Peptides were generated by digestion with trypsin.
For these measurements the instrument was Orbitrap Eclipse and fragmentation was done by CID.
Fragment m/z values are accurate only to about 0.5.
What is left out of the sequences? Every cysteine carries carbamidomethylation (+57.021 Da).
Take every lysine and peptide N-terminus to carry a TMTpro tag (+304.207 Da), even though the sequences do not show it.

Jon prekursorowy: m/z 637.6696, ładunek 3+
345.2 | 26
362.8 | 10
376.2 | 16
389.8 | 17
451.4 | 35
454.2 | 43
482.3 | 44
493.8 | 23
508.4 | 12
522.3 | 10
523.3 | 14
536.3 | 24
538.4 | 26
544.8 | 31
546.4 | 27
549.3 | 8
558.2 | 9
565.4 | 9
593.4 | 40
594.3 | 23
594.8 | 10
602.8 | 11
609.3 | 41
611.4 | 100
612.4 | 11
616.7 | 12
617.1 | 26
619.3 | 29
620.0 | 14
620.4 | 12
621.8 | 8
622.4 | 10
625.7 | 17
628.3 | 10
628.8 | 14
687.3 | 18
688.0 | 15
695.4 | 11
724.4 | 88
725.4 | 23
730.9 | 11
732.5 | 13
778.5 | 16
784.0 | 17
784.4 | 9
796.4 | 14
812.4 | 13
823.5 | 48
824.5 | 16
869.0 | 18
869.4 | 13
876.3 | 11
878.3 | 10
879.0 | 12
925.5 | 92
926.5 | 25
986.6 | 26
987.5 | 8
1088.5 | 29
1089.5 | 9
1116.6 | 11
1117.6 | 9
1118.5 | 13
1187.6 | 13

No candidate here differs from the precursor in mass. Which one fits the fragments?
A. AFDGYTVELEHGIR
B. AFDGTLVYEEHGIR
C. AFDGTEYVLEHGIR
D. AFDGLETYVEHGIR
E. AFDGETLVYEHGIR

Option C, AFDGTEYVLEHGIR.

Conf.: near certain, 99%
Fragment assignments: {"y5+": 611.4, "b6+": 925.5, "y6+": 724.4, "y7+": 823.5, "y4+": 482.3, "y10++": 609.3, "y5-H2O+": 593.4, "b7++": 544.8, "b7+": 1088.5, "y8+": 986.6, "y3+": 345.2, "b6+ 13C": 926.5, "y8++": 493.8, "y6+ 13C": 725.4, "b13++": 869.0, "b11++": 784.0, "b1+": 376.2, "y7+ 13C": 824.5, "b5-H2O+": 778.5, "b5+": 796.4, "b2+": 523.3, "b12++": 812.4, "b8+": 1187.6, "b4+": 695.4, "y5+ 13C": 612.4, "y6++": 362.8, "b7+ 13C": 1089.5, "y8+ 13C": 987.5}